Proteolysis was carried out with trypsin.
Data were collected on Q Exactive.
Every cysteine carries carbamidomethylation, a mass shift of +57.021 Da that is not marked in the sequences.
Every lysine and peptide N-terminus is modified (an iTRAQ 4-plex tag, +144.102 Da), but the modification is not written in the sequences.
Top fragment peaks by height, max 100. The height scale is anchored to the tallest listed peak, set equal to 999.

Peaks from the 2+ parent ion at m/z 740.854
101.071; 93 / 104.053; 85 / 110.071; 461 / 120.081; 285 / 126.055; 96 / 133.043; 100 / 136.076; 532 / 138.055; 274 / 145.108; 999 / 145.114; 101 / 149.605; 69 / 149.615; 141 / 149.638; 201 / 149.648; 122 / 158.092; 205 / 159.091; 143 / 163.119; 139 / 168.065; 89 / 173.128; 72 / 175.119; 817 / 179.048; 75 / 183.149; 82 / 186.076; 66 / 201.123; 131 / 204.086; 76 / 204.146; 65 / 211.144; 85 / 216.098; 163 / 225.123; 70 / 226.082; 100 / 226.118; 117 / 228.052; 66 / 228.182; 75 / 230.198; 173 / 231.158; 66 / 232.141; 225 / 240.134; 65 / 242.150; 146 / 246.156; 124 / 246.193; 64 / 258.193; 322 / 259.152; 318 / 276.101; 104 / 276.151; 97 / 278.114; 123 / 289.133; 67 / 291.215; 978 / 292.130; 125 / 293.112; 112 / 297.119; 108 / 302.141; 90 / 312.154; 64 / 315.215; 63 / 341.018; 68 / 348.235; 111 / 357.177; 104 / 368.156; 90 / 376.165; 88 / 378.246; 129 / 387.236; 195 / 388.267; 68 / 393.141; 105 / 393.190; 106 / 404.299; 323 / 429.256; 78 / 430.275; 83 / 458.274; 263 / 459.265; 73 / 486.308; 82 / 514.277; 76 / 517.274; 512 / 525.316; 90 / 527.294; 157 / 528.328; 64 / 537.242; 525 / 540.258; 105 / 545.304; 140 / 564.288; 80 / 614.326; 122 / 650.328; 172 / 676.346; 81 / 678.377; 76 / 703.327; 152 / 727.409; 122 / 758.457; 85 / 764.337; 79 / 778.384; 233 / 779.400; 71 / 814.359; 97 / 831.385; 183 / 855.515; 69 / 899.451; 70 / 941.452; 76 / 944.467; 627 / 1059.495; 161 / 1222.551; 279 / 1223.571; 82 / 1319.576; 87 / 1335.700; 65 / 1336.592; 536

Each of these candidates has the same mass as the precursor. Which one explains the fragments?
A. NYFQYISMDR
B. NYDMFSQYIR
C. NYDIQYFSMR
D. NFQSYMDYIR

Option C.

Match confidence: 0.99
Labelled peaks: 101.07: imm Q, 104.05: imm M, 120.08: imm F, 136.08: imm Y, 145.11: intact tag, 158.09: y1-17, 175.12: y1, 231.16: a1, 259.15: b1, 289.13: y2-17, 357.18: int. DIQ, 376.17: y3-17, 393.19: y3, 537.24: b3, 540.26: y4, 650.33: b4, 703.33: y5, 778.38: b5, 814.36: y6-17, 831.39: y6, 941.45: b6, 944.47: y7, 1059.50: y8, 1222.55: y9